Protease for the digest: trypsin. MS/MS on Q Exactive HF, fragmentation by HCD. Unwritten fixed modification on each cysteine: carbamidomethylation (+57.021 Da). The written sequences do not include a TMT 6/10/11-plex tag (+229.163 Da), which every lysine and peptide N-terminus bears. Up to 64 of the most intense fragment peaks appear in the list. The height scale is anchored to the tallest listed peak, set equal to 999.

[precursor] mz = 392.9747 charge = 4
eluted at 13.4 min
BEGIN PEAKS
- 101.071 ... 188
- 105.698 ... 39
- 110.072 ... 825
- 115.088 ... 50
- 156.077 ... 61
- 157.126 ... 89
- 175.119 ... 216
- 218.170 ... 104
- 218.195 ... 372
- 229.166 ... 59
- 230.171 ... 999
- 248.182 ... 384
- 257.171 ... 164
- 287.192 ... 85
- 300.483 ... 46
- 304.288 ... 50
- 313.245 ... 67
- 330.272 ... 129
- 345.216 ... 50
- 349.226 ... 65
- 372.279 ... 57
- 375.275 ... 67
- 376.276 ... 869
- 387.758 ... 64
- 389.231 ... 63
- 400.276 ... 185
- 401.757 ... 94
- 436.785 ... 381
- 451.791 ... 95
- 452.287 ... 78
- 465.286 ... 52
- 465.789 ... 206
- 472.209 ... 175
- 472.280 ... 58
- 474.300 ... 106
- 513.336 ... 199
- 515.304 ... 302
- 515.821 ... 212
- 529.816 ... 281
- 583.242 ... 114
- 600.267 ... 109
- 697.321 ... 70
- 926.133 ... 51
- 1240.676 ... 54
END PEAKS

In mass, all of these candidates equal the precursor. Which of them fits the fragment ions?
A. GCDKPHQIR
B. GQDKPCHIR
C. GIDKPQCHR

C, namely GIDKPQCHR. Matched b and y ions: 2 for A, 2 for B and 8 for C.

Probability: 0.99
Assigned peaks: Imm-Q at 101.071, Imm-H at 110.072, y1 at 175.119, intact tag at 230.171, b1 at 287.192, a2 at 372.279, b2 at 400.276, b4(2+) at 436.785, y3 at 472.209, b3 at 515.304, y4-NH3 at 583.242, y4 at 600.267, y5 at 697.321, b7-NH3 at 1240.676